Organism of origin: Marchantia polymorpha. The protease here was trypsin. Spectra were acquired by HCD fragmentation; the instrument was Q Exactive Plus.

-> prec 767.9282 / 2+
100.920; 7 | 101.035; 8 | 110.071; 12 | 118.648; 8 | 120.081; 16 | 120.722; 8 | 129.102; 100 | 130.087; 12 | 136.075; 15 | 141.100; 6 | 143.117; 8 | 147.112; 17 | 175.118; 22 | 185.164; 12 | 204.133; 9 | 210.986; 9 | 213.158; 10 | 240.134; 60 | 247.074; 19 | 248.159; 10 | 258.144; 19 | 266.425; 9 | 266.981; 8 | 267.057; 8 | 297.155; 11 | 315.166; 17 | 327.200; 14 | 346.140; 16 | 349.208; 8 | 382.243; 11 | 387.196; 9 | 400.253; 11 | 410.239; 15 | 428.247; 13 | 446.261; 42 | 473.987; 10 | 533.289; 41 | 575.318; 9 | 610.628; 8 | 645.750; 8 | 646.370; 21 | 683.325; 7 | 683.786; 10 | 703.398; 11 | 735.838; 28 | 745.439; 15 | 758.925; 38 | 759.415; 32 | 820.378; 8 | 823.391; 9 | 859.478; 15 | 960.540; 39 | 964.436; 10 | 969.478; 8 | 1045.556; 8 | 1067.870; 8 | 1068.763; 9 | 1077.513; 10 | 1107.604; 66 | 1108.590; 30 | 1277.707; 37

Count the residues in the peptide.
The peptide is 14 residues long.

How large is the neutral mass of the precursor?
Computed: 1533.842 Da. Method: (m/z − 1.00728) × 2.

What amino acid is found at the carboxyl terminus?
Lysine (K).

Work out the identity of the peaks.
120.081 is immonium F, 129.102 is y1-H2O, 130.087 is y1-NH3, 147.112 is y1, 185.164 is internal VI-CO, 213.158 is internal VI, 240.134 is b2-H2O, 248.159 is y2, 258.144 is b2, 297.155 is b3-H2O, 315.166 is b3, 327.200 is internal NVI, 349.208 is y3, 387.196 is b7-NH3^2, 400.253 is a4, 410.239 is b4-H2O, 428.247 is b4, 446.261 is y4, 533.289 is y5, 575.318 is b5, 646.370 is y6, 703.398 is y13^2, 745.439 is y7, 758.925 is parent-H2O^2, 759.415 is parent-NH3^2, 859.478 is y8, 960.540 is y9, 1107.604 is y10, 1277.707 is y12

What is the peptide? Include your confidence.
EKGIFTNVISPTTK
How sure: confident, 99%

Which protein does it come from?
Sedoheptulose-1,7-bisphosphatase, chloroplastic (AXG93_868s1570, A0A176VK27), residues 310 to 323.

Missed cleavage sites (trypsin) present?
1, on the C-terminal side of K2.

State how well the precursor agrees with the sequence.
The calculated m/z is 767.9274, so the error is +1.0 ppm.

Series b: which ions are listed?
b2, b3, b4 and b5.